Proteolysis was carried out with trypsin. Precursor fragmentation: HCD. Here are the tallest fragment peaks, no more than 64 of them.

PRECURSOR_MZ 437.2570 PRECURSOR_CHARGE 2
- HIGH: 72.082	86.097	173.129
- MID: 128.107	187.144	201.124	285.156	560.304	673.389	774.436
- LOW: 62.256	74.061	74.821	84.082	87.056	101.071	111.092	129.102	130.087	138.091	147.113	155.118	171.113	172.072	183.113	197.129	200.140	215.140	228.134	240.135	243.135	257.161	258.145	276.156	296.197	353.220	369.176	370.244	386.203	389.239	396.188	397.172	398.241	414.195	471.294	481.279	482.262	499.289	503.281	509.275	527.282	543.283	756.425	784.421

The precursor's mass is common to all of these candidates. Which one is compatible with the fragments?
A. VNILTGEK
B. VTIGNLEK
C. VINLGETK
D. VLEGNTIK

Final answer: B, VTIGNLEK. Looking at matched b and y ions, we get 3 for A, 8 for B, 2 for C and 2 for D.

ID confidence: high
Identified fragments: 72.082 Imm-V, 74.061 Imm-T, 84.082 Imm-K-NH3, 86.097 Imm-L/I, 87.056 Imm-N, 129.102 y1-H2O, 130.087 y1-NH3, 147.113 y1, 171.113 internal-IG, 172.072 internal-GN, 173.129 a2, 183.113 b2-H2O, 187.144 internal-TI-CO, 197.129 internal-TI-H2O, 200.140 internal-NL-CO, 201.124 b2, 215.140 internal-TI, 228.134 internal-NL, 243.135 internal-LE, 258.145 y2-H2O, 276.156 y2, 285.156 internal-IGN, 296.197 b3-H2O, 353.220 b4-H2O, 386.203 internal-TIGN, 389.239 y3, 398.241 internal-IGNL, 503.281 y4, 543.283 y5-NH3, 560.304 y5, 673.389 y6, 756.425 y7-H2O, 774.436 y7